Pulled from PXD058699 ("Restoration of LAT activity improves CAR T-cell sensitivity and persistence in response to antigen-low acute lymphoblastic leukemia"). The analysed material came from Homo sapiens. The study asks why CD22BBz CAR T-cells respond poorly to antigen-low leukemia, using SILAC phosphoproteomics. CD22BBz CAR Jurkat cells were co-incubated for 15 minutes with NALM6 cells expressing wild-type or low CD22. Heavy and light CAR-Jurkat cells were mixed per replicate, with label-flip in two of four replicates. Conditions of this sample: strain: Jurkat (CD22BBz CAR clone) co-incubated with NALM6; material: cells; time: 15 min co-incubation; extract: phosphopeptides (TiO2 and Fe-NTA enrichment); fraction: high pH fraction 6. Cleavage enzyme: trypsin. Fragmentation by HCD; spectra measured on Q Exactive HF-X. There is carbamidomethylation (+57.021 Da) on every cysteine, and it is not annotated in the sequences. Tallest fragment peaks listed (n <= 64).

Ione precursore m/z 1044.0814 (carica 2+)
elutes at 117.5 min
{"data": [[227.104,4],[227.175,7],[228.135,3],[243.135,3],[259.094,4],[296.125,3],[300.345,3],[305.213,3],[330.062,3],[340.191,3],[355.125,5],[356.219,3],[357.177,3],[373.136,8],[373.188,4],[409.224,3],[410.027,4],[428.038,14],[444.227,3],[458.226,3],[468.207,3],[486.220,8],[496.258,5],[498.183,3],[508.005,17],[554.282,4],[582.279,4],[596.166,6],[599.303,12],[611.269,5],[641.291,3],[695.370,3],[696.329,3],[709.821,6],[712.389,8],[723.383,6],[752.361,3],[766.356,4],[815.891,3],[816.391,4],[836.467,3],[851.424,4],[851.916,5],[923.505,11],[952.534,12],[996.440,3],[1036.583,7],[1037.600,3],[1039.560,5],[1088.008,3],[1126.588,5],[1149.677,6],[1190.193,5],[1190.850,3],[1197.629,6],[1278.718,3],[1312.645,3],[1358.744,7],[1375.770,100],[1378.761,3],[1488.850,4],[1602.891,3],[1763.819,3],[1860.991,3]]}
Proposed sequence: IIEENIPELLSLNLSNNR[Label:13C(6)], 99%
Monoisotopic mass: 2086.1366 Da
Error: +5.6 ppm
Matched intensity: 58%
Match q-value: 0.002
Source protein: Nuclear RNA export factor 1 (NXF1, Q9UBU9)
Position in protein: 259-276
Protein's organism: Homo sapiens
Residues the ladder does not order: N13-L14, N16-R18
Fragment ions:
227.104: int(PE)
227.175: b2+
228.135: int(NI)
243.135: int(IE)
259.094: int(EE)
355.125: int(EEN-H2O)
356.219: b3+
357.177: int(ENI)
373.136: int(EEN)
409.224: y3+
486.220: int(IEEN)
496.258: y4+
582.279: b5-NH3+
599.303: b5+
695.370: b6-NH3+
712.389: b6+
723.383: y6+
836.467: y7+
923.505: y8+
1036.583: y9+
1149.677: y10+
1278.718: y11+
1358.744: y12-NH3+
1375.770: y12+
1488.850: y13+
1602.891: y14+
1860.991: y16+